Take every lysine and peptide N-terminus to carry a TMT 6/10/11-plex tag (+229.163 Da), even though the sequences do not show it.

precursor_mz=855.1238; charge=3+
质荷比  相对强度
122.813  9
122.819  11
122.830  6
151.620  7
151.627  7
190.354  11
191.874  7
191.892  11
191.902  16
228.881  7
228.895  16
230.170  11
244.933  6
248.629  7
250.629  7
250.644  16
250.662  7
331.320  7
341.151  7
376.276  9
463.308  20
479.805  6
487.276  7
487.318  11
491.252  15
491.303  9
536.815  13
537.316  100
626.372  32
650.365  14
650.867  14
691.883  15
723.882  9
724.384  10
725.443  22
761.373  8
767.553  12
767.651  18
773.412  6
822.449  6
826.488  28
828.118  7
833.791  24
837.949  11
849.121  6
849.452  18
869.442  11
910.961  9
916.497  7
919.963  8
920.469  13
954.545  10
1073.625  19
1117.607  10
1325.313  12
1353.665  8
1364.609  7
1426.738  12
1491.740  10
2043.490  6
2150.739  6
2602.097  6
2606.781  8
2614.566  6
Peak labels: y1 +K 376.276, y2 +S 463.308, y3 +Y 626.372, y4 +V 725.443, y5 +T 826.488, y6 +Q 954.545, y7 +Y 1117.607, b4++ 479.805, b5 +D 1073.625, b5++ 537.316, b7++ +PE 650.365, b8++ +M(ox) 723.882, b10++ +YQ 869.442, b11++ +T 919.963, y10-CH4SO 1426.738, b11-H2O++ 910.961, prec-CH4SO+++ 833.791, prec-H2O+++ 849.121, prec-NH3+++ 849.452, cleaved tag 230.170, b7++ iso1 650.867, b8++ iso1 724.384, b11++ iso1 920.469
Best match: EKLEDPEM(ox)YQTVYSK (near certain)
Monoisotopic mass: 2562.3496 Da; Error: -0.0 ppm; Matched intensity: 52%; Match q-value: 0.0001; From protein: S-adenosylmethionine:tRNA ribosyltransferase-isomerase (queA, A0A7Y7QE25); Precursor neutral mass: 2562.350 Da; Order taken from the database: E1-E4, P6-E7

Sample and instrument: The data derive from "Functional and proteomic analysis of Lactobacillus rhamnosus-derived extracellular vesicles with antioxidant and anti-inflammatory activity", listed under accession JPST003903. Organism of origin: Lacticaseibacillus rhamnosus. Experimental condition: strain: BS-Pro-8 (KCTC 15876BP); material: bacterial vesicles (extracellular vesicles and cell-derived vesicles, pooled); method: TMT 6-plex, nano-LC C18, Orbitrap Exploris 480; tmt channels: extracellular vesicles and cell-derived vesicles. The digestion used trypsin. Note that fragmentation was by HCD.